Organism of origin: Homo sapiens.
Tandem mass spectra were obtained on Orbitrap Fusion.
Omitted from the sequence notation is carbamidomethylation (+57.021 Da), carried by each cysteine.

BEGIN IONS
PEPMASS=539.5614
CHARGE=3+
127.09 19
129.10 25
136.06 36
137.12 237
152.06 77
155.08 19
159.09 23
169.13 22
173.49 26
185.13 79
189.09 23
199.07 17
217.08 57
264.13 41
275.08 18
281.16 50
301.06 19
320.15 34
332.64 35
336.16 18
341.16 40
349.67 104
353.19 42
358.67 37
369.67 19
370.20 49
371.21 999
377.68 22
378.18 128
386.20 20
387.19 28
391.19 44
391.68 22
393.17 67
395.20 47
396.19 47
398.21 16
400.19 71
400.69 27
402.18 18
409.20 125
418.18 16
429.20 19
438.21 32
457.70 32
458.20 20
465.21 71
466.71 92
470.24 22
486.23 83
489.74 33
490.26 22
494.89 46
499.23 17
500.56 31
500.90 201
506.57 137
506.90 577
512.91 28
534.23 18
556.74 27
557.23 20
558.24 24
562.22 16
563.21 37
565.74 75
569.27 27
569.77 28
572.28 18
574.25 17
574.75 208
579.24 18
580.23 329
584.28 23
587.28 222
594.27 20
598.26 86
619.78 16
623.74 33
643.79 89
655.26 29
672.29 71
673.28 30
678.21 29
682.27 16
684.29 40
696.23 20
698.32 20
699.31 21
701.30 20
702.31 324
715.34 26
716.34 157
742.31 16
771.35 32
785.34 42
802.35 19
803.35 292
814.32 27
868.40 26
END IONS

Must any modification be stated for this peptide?
Yes, the peptide bears a heavy SILAC label on R2, phosphorylation on S4, a heavy SILAC label on K6 and a heavy SILAC label on R12.

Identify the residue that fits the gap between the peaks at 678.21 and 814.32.
Subtraction gives 136.11, which matches the residue mass of lysine (K) with a heavy SILAC label (136.11).

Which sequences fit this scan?
NR(+10)DS(ph)DK(+8)TDTDWR(+10)
Certainty: very high

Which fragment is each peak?
159.09 -> imm(W) | 185.13 -> y1 | 189.09 -> internal TD-CO | 199.07 -> internal TD-H2O | 217.08 -> internal TD | 264.13 -> b2-NH3 | 281.16 -> b2 | 353.19 -> internal DK(+8)T | 358.67 -> b6-H3PO4^2 | 371.21 -> y2 | 393.17 -> y6-H2O^2 | 396.19 -> b3 | 402.18 -> y6^2 | 409.20 -> b7-H3PO4^2 | 465.21 -> b4-H3PO4 | 466.71 -> b8-H3PO4^2 | 470.24 -> y7^2 | 486.23 -> y3 | 506.90 -> precursor-H3PO4^3 | 569.27 -> y4-H2O | 574.75 -> b10-H3PO4^2 | 580.23 -> b5-H3PO4 | 587.28 -> y4 | 619.78 -> y10-H3PO4^2 | 623.74 -> b10^2 | 678.21 -> b5 | 684.29 -> y5-H2O | 702.31 -> y5 | 716.34 -> b6-H3PO4 | 785.34 -> y6-H2O | 803.35 -> y6 | 814.32 -> b6

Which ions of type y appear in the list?
y1, y2, y3, y4, y5, y6 and y7.

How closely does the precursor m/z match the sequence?
Against the calculated m/z of 539.5613, the error is +0.1 ppm.

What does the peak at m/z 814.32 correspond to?
For m/z 814.32, the assignment is b6: the first 6 residues (NRDSDK), charge 1+.

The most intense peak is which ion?
That peak, m/z 371.21, is y2: the last 2 residues (WR), charge 1+.